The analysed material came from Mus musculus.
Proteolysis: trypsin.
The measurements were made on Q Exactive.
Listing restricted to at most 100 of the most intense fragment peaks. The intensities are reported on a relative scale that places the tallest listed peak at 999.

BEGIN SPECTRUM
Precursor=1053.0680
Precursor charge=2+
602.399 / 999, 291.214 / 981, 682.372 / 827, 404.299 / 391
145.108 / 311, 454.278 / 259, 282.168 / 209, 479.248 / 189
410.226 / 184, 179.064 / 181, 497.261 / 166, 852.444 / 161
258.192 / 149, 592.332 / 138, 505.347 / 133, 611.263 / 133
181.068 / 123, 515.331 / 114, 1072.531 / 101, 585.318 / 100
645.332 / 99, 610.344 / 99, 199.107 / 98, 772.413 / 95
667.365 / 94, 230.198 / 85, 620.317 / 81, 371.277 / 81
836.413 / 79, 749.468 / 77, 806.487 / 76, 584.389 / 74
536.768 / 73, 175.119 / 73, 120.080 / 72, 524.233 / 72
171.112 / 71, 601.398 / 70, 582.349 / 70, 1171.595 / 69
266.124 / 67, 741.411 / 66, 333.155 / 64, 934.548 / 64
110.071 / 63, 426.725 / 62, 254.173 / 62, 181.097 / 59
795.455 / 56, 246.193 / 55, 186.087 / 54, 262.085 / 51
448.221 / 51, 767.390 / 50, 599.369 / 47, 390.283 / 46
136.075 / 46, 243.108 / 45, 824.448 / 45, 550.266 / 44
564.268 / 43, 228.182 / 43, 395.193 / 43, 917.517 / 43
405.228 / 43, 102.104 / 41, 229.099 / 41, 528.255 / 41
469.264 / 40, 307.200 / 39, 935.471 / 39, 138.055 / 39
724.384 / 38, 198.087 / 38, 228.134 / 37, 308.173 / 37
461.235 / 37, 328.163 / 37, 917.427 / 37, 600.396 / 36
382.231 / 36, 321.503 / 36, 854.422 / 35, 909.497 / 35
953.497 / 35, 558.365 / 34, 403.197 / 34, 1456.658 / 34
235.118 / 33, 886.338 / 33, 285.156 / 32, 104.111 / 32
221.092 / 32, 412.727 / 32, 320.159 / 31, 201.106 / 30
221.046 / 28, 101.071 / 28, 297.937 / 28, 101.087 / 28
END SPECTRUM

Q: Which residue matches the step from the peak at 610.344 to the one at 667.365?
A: The interval measures 57.021 and matches glycine (G), residue mass 57.021.

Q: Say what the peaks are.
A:
291.214 → y1 +K(+144.10)
404.299 → y2 +I
505.347 → y3 +T
602.399 → y4 +P
749.468 → y5 +F
806.487 → y6 +G
934.548 → y7 +Q
282.168 → b1 +(+144.10)-H
410.226 → b2 +Q
497.261 → b3 +S
610.344 → b4 +L
667.365 → b5 +G
724.384 → b6 +G
852.444 → b7 +Q
1072.531 → b9 +YG
536.768 → b9^2
1171.595 → b10 +V
584.389 → y4-H2O
917.517 → y7-NH3
682.372 → y11-H2O^2
479.248 → b3-H2O
592.332 → b4-H2O
528.255 → b9-NH3^2
254.173 → a1
382.231 → a2
469.264 → a3
582.349 → a4
824.448 → a7
171.112 → internal LG
181.097 → internal PT-H2O
186.087 → internal GQ
199.107 → internal PT
221.092 → internal YG
228.134 → internal VQ
243.108 → internal GGQ
285.156 → internal GVQ
320.159 → internal YGV
333.155 → internal QGF
403.197 → internal GFPT
448.221 → internal QYGV
101.071 → Q immonium
110.071 → H immonium
120.080 → F immonium
136.075 → Y immonium
145.108 → whole tag

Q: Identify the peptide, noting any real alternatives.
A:
#1 (+144.10)-HQSLGGQYGVQGFPTIK(+144.10) (prob. 0.99)